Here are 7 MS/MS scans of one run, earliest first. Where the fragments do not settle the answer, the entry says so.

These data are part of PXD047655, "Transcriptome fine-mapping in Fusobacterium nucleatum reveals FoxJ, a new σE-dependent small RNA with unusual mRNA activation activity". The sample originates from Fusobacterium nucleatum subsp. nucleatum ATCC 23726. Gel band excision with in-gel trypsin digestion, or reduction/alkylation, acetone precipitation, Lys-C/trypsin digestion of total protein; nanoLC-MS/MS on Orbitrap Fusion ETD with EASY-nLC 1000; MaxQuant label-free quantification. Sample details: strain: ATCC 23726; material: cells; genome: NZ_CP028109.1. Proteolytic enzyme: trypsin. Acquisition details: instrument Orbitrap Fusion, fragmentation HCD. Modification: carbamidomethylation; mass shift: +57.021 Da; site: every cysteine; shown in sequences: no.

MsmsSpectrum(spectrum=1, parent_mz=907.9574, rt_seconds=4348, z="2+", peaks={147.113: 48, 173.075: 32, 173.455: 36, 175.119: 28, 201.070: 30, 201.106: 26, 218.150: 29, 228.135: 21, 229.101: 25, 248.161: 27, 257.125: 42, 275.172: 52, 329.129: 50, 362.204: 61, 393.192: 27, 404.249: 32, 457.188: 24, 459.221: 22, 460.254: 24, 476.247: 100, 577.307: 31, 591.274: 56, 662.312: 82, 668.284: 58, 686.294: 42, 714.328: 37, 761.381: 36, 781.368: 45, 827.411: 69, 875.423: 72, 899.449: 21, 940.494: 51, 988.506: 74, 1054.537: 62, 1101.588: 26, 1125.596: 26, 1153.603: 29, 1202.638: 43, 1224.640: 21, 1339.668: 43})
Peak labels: none
Likeliest peptide: no confident match

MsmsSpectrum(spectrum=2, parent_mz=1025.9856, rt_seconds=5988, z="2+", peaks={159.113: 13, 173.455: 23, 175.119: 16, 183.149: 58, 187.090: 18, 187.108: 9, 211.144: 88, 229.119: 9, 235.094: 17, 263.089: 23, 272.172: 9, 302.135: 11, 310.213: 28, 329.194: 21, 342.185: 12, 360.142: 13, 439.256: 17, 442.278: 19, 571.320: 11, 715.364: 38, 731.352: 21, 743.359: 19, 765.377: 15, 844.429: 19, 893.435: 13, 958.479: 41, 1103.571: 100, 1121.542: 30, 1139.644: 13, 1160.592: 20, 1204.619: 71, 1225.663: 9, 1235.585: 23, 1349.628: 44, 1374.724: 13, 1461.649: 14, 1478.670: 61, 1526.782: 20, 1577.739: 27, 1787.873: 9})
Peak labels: y1 +R 175.119; y2 +P 272.172; y3 +G 329.194; y4 +L 442.278; y5 +E 571.320; y6 +C 731.352; y7 +L 844.429; y8 +N 958.479; y9 +Y 1121.542; y10 +N 1235.585; y11 +N 1349.628; y12 +E 1478.670; y13 +V 1577.739; y15 +PL 1787.873; b2 +MM 263.089; b3 +P 360.142; a2 235.094; internal PL-CO 183.149; internal PL 211.144; internal VE 229.119; internal PLV 310.213; internal MPL 342.185; internal PLVE 439.256
Likeliest peptide: MMPLVENNYNLCELGPR picked at isotope +1 - confident, 99%
Cleavages seen: 15 of 16; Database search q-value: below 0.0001; Protein match: Uncharacterized protein (HMPREF0397_1326, D5RDP1); Organism: Fusobacterium nucleatum

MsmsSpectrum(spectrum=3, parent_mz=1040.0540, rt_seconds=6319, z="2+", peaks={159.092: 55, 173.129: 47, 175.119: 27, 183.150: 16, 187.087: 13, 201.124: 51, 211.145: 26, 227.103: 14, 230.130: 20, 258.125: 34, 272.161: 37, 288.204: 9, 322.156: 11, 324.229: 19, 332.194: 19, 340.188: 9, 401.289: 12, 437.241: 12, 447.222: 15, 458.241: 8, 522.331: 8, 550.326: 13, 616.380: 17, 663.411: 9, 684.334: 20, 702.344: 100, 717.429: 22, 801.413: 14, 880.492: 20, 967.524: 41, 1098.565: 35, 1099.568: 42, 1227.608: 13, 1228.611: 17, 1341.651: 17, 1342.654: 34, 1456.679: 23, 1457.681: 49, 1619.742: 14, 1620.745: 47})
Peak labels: y3 +GQK 332.194; y4 +D 447.222; y7 +PGT 702.344; y8 +V 801.413; b2 +LP 211.145; b3 +E 340.188; b4 +P 437.241; b5 +L 550.326; b6 +I 663.411; y7-H2O 684.334; y10-H2O 967.524; a2 183.150; a5 522.331; internal SAI 272.161; internal PLI 324.229
Likeliest peptide: LPEPLILDDSAIVPGTDGQK picked at isotope +1 - probable, 90%
Cleavages seen: 9 of 19; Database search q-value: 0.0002; Protein match: Tryptophan--tRNA ligase (trpS, Q8RGA3); Organism: Fusobacterium nucleatum

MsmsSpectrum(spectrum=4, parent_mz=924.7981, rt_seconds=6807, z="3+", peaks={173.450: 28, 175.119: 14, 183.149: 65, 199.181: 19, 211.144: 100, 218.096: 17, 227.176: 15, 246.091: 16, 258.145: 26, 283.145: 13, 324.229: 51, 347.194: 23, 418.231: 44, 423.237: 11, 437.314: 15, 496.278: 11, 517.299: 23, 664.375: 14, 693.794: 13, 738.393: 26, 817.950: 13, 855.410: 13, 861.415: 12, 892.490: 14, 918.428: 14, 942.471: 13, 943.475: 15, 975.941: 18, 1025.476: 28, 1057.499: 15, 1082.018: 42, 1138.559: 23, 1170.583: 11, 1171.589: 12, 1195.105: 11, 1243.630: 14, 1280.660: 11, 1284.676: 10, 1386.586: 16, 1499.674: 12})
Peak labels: y3 +AEK 347.194; y4 +A 418.231; y5 +V 517.299; y6 +F 664.375; y16^2 918.428; y17^2 +D 975.941; y18^2 +V 1025.476; y19^2 +I 1082.018; y20^2 +I 1138.559; y21^2 +L 1195.105; y22^2 +P 1243.630; b5 496.278; a3 258.145; internal IPL 324.229; internal IPLI 437.314
Likeliest peptide: N[+0.9840]GIPLIIVDDENRENEGDLFVAAEK picked at isotope +1 - probable, 90%
Cleavages seen: 11 of 24; Protein match: Riboflavin biosynthesis protein RibBA (ribA, D5RAX5); Organism: Fusobacterium nucleatum

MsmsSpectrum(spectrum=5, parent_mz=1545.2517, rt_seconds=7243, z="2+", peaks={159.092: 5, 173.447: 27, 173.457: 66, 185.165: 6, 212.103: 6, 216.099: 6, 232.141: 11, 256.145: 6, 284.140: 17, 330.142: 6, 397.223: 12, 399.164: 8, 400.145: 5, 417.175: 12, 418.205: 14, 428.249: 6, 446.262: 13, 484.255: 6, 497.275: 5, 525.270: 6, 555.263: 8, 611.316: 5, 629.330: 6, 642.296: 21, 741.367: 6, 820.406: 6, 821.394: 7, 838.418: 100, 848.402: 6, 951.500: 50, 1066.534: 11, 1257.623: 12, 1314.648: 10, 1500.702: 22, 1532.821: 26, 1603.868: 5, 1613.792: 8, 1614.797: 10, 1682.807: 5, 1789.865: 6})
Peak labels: y2 +GR 232.141; y4 +GE 418.205; y5 +H 555.263; y6 +S 642.296; y7 +V 741.367; y8 +P 838.418; y9 +I 951.500; y10 +D 1066.534; y12 +TF 1314.648; y14 +GE 1500.702; y15 +I 1613.792; b4 428.249; b6 +NS 629.330; y8-H2O 820.406; y8-NH3 821.394; b5-NH3 525.270; b6-H2O 611.316; a2 185.165; internal TN 216.099; internal PW-CO 256.145; internal PW 284.140; internal TNN 330.142; internal PWL 397.223; internal TNNS 417.175; internal SPWL 484.255; Imm-W 159.092; y15 M+1 1614.797
Likeliest peptide: IVTNNSPWLSSFEIGETFDIPVSHGEGR picked at isotope +1 - probable, 90%
Cleavages seen: 13 of 27; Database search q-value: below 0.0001; Protein match: Phosphoribosylformylglycinamidine synthase (purL, D5RA32); Organism: Fusobacterium nucleatum

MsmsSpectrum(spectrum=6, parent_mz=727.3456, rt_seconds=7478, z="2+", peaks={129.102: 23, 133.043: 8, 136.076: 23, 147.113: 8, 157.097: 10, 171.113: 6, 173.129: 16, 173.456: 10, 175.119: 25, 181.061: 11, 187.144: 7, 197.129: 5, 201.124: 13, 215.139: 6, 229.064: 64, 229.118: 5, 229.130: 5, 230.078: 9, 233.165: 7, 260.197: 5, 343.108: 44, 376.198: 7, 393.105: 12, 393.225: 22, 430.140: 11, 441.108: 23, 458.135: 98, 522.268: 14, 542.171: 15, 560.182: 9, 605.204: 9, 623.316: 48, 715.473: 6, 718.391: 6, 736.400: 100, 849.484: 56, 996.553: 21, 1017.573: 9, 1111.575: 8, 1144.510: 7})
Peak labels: y1 +R 175.119; y3 +FA 393.225; y4 +E 522.268; y5 +T 623.316; y6 +L 736.400; y7 +I 849.484; y8 +F 996.553; y9 +D 1111.575; b2 +MN[-17.0265] 229.064; b3 +N 343.108; b4 +D 458.135; b5 +F 605.204; y2-NH3 229.130; y3-NH3 376.198; y6-H2O 718.391; b4-NH3 441.108; a4 430.140; internal LT-CO 187.144; internal LT-H2O 197.129; internal LT 215.139; internal ND 230.078
Likeliest peptide: MN[-17.0265]NDFILTEFAR - likely, 70%

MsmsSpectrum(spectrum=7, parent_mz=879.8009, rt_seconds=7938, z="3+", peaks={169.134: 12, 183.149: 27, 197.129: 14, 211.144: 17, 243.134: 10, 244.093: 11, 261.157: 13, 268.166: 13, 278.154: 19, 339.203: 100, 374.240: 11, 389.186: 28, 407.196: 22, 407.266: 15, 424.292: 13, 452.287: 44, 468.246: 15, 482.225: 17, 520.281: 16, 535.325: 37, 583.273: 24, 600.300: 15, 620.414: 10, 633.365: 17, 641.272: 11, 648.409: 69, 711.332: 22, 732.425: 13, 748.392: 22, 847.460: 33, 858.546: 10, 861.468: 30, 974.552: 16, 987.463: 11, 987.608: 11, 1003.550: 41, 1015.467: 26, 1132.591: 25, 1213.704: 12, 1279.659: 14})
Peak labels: y2 +MK 278.154; y3 +E 407.196; y4 +I 520.281; y5 +L 633.365; y6 +D 748.392; y7 +V 847.460; y9 +GV 1003.550; y10 +E 1132.591; y11 +F 1279.659; b2 +PV 197.129; b4 +PI 407.266; b5 +Q 535.325; b6 +I 648.409; b8 +PI 858.546; y3-H2O 389.186; a2 169.134; a6 620.414; internal PI-CO 183.149; internal PI 211.144; internal IE 243.134; internal DQ 244.093; internal PIG 268.166; internal PIQ 339.203; internal PIQI 452.287; internal PIGAE 468.246; internal PIGAED 583.273
Likeliest peptide: PVPIQIPIGAEDQFEGVVDLIEMK - confident, 99%
Error: +1.4 ppm; Cleavages seen: 14 of 23; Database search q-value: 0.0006; Protein match: Elongation factor G (fusA, Q8R602); Organism: Fusobacterium nucleatum